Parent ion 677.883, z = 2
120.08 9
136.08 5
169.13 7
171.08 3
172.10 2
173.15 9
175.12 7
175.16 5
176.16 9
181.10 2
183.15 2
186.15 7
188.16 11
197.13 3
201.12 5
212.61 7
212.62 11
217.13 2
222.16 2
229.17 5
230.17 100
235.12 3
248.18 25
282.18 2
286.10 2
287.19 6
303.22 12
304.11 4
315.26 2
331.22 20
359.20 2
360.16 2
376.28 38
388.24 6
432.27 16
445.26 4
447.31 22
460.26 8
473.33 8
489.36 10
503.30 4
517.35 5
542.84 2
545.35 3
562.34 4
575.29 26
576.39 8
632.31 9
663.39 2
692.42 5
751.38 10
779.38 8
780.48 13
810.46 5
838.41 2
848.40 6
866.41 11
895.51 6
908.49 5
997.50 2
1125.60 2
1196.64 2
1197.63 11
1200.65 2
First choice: [TMT6plex]-TEDGFSLK[TMT6plex]
P(correct): 0.99
Mods: a TMT 6/10/11-plex tag on the N-terminus and a TMT 6/10/11-plex tag on K8 | Formula: C55[13C]8H101N11[15N]2O19 | Calculated mass: 1353.7546 Da | Explained intensity: 56% | Bond coverage: 7 of 7 | Source protein: Antithrombin-III (Serpinc1, P32261) | Position in protein: 358-365 | Order not fixed by the main ion series: none
Peak assignments: {"376.28": "y1", "489.36": "y2", "576.39": "y3", "780.48": "y5", "895.51": "y6", "331.22": "b1", "460.26": "b2", "575.29": "b3", "632.31": "b4", "779.38": "b5", "866.41": "b6", "848.40": "b6-H2O", "303.22": "a1", "432.27": "a2", "751.38": "a5", "838.41": "a6", "120.08": "imm F", "230.17": "intact tag"}
Probable co-eluting peptide: [TMT6plex]-TTIFTDAK[TMT6plex], charge 2, m/z 677.90; its peaks: y2 447.31, b3 545.35, y3 562.34, y4 663.39, b4 692.42, y5 810.46, b6 908.49

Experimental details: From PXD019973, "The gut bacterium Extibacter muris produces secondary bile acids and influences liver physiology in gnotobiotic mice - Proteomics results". The biological source of the sample is Mus musculus. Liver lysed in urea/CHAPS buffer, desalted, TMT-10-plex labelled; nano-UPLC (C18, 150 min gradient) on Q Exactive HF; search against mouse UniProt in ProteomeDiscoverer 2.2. Conditions of this sample: material: liver. Digested with trypsin. The instrument was Q Exactive HF.